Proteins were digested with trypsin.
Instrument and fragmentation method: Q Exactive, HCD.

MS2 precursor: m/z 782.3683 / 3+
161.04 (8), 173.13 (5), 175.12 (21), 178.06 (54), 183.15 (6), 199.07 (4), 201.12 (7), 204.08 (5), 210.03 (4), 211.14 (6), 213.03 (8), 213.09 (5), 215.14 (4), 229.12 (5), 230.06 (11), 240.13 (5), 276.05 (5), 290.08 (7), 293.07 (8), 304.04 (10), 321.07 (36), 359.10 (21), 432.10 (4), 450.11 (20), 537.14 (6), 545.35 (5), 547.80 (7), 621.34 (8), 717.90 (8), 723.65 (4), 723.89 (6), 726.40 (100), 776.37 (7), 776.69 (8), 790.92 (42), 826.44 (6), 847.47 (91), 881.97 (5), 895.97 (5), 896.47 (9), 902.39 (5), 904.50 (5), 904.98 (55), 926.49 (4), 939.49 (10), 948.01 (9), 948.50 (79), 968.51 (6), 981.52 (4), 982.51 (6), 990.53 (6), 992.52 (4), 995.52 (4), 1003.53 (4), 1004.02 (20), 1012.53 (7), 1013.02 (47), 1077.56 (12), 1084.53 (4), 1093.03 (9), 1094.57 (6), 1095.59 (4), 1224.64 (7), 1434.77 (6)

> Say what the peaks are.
[(726.40, "y12++"), (847.47, "y14++"), (948.50, "y16++"), (904.98, "y15++"), (1013.02, "y17++"), (790.92, "y13++"), (321.07, "b2"), (175.12, "y1"), (450.11, "b3"), (1004.02, "y17-H2O++"), (1077.56, "y9-NH3"), (939.49, "y16-H2O++"), (1093.03, "y18++"), (896.47, "y15-NH3++"), (621.34, "y10++"), (776.69, "precursor-NH3+++"), (293.07, "a2"), (717.90, "y12-NH3++"), (776.37, "precursor-H2O+++"), (1224.64, "y10-NH3"), (201.12, "internal N[Deamidated]L-CO"), (547.80, "y9++"), (290.08, "internal C[Carbamidomethyl]E"), (1434.77, "y12-NH3"), (183.15, "internal PL-CO"), (211.14, "internal PL"), (537.14, "b4"), (545.35, "y4"), (229.12, "internal N[Deamidated]L"), (895.97, "y15-H2O++"), (215.14, "internal TL"), (432.10, "b3-H2O")]

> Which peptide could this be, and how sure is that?
C[Carbamidomethyl]C[Carbamidomethyl]ESN[Deamidated]LEPLFSGYIETLRR, probability 99%

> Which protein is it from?
Keratin, type II cuticular Hb5 (KRT85, P78386), residues 163 to 181.

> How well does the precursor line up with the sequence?
We calculate m/z 782.3682, so the error is +0.1 ppm.